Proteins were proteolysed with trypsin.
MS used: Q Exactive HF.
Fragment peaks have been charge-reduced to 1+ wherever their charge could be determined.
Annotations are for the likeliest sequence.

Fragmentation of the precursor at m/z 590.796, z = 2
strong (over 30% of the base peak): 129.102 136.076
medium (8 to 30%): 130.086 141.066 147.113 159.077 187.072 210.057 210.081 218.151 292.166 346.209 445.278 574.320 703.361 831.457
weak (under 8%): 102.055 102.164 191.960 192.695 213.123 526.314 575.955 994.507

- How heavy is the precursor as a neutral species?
  Taking the proton mass 1.00728 off the m/z and then multiplying by 2 gives 1179.577 Da.

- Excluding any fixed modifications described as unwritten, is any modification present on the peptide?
  Modifications to report: none.

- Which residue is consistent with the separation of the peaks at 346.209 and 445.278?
  The separation is 99.069, consistent with valine (V) at residue mass 99.068.

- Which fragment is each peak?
  147.113: y1 +K, 218.151: y2 +A, 346.209: y4 +GA, 445.278: y5 +V, 574.320: y6 +E, 703.361: y7 +E, 831.457: y8 +K, 187.072: b2 +GE, 129.102: y1-H2O, 130.086: y1-NH3, 159.077: a2, 292.166: int. YK, 102.055: imm. E, 136.076: imm. Y

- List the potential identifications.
  - GEYKEEVGAAK [0.99]